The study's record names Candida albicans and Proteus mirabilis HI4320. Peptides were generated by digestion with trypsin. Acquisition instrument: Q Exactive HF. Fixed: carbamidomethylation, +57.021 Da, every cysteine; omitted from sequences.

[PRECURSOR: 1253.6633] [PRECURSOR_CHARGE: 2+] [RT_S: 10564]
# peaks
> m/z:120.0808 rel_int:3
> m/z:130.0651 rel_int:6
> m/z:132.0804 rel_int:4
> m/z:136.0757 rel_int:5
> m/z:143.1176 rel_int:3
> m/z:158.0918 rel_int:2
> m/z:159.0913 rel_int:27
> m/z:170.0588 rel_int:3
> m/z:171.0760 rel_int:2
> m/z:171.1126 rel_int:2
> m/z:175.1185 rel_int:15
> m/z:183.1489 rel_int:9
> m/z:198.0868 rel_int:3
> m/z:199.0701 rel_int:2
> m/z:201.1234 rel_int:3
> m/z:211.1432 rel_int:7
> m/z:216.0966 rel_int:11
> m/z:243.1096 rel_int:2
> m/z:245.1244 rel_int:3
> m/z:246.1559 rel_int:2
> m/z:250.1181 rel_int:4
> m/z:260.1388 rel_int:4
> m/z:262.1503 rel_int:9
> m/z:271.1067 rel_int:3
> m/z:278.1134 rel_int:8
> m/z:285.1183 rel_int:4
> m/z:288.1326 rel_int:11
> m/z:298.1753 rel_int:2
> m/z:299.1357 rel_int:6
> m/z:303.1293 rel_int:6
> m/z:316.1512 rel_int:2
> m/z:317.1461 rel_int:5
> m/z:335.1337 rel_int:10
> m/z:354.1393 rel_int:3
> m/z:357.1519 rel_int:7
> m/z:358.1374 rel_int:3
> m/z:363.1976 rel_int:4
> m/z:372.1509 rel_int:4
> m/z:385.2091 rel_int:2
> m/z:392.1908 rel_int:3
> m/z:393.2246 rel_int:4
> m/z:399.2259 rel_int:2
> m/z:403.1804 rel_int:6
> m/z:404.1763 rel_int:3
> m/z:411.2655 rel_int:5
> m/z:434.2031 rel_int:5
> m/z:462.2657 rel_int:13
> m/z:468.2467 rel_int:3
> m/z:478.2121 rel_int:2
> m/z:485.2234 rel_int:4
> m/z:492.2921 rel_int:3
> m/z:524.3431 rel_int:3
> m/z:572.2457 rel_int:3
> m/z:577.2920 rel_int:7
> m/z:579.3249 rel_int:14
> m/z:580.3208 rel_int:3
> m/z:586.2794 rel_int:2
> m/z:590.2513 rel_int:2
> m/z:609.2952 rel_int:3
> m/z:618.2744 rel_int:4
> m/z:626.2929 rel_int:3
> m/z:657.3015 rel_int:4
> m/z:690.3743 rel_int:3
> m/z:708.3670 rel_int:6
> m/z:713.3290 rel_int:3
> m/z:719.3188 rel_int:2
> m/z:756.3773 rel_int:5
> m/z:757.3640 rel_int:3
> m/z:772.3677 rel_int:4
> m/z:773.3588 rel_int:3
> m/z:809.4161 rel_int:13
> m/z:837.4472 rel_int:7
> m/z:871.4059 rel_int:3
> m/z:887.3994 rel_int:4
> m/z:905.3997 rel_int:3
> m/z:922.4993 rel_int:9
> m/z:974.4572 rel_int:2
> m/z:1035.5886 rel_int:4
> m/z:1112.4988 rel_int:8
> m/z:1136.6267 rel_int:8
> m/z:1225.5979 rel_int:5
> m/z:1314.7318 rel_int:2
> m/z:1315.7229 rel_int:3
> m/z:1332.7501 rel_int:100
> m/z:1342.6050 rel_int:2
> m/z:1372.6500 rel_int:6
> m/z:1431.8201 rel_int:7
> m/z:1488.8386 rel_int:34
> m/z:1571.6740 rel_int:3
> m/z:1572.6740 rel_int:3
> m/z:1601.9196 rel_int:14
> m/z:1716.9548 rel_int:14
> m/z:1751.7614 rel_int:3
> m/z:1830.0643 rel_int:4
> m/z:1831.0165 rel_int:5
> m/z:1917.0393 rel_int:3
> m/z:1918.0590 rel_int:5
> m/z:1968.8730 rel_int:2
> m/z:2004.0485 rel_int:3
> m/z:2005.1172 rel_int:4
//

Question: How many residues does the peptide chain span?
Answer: The peptide has 23 residues.

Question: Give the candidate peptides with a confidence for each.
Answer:
  WTSQSSLDLGVPVTLITESVFAR | 99%

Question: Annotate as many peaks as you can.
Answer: 175.1185 y_1 +R; 246.1559 y_2 +A; 393.2246 y_3 +F; 492.2921 y_4 +V; 579.3249 y_5 +S; 708.3670 y_6 +E; 809.4161 y_7 +T; 922.4993 y_8 +I; 1035.5886 y_9 +L; 1136.6267 y_10 +T; 1332.7501 y_12 +PV; 1431.8201 y_13 +V; 1488.8386 y_14 +G; 1601.9196 y_15 +L; 1716.9548 y_16 +D; 288.1326 b_2 +WT; 590.2513 b_5 +SQS; 905.3997 b_8 +SLD; 158.0918 y_1-NH3; 1314.7318 y_12-H2O; 1315.7229 y_12-NH3; 357.1519 b_3-H2O; 572.2457 b_5-H2O; 772.3677 b_7-H2O; 260.1388 a_2; 143.1176 internal LG-CO; 171.1126 internal LG; 198.0868 internal SQ-H2O; 201.1234 internal SL; 216.0966 internal SQ; 285.1183 internal SQS-H2O; 298.1753 internal PVT; 299.1357 internal TSQ-H2O; 303.1293 internal SQS; 316.1512 internal SLD; 317.1461 internal TSQ; 385.2091 internal DLGV; 399.2259 internal LDLG; 403.1804 internal SSLD; 404.1763 internal TSQS; 524.3431 internal PVTLI; 120.0808 imm. F; 159.0913 imm. W
Likely co-fragmented peptide: NYGVIYDTNAWTDVLPLWGGDSM[Oxidation]AQTDVYMTSR, charge 3, m/z 1252.57; its peaks: 262.1503 y_2; 278.1134 b_2; 335.1337 b_3; 363.1976 y_3; 434.2031 b_4; 657.3015 y_5